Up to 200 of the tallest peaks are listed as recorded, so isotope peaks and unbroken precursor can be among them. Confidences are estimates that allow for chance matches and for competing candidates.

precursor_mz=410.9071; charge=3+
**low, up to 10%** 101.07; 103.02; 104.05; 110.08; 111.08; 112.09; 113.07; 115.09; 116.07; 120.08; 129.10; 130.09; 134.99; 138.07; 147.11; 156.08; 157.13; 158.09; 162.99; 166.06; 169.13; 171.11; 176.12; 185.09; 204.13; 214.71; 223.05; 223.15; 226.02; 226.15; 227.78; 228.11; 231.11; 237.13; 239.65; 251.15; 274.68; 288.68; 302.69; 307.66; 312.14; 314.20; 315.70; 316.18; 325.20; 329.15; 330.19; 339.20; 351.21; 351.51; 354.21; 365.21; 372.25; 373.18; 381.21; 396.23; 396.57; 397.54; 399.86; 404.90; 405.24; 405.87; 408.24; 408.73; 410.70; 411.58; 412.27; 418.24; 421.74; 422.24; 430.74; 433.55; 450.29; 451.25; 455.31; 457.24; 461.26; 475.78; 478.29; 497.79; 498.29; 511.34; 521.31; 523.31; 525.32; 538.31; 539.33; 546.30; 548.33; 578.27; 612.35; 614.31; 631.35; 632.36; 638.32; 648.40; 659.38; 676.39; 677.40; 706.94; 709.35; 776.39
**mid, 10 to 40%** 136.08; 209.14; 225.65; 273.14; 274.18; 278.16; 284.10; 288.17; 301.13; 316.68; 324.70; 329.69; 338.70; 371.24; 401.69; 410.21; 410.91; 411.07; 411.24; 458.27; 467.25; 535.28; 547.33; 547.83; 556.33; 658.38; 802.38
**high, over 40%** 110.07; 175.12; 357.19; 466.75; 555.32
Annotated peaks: 175.12 = y1 | 371.24 = y3 | 458.27 = y4 | 555.32 = y5 | 278.16 = y5++ | 497.79 = y9++ | 547.33 = y10++ | 237.13 = b2 | 204.13 = b3++ | 478.29 = b4 | 239.65 = b4++ | 288.17 = b5++ | 676.39 = b6 | 338.70 = b6++ | 430.74 = b8++ | 158.09 = y1-NH3 | 354.21 = y3-NH3 | 538.31 = y10-H2O++ | 461.26 = b4-NH3 | 658.38 = b6-H2O | 329.69 = b6-H2O++ | 421.74 = b8-H2O++ | 209.14 = a2 | 450.29 = a4 | 648.40 = a6 | 404.90 = precursor-H2O+++ | 410.91 = precursor+++ | 185.09 = int(PS) | 381.21 = int(PSPV) | 110.07 = imm(H) | 112.09 = imm(R-NH3) | 111.08 = imm(H) isotope | 176.12 = y1 isotope | 330.19 = b6-H2O++ isotope | 339.20 = b6++ isotope | 372.25 = y3 isotope | 405.24 = precursor-H2O+++ isotope | 411.24 = precursor+++ isotope | 422.24 = b8-H2O++ isotope | 498.29 = y9++ isotope | 547.83 = y10++ isotope | 548.33 = y10++ 2nd isotope | 556.33 = y5 isotope | 659.38 = b6-H2O isotope | 677.40 = b6 isotope
Potential peptides: {"HVR(me)APTPSPVR": 0.90}
Precursor mass error: +0.1 ppm
Intensity explained: 45%
Bond coverage: 9 of 10
Protein: Titin (Ttn, A2ASS6)
Taxon: Mus musculus
Precursor neutral mass: 1229.699 Da

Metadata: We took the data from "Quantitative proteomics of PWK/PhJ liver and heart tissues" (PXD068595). Source organism: Mus musculus. Experimental condition: strain: PWK/PhJ; material: heart. Enzyme: trypsin. Which instrument and fragmentation? Orbitrap Exploris 480 and HCD.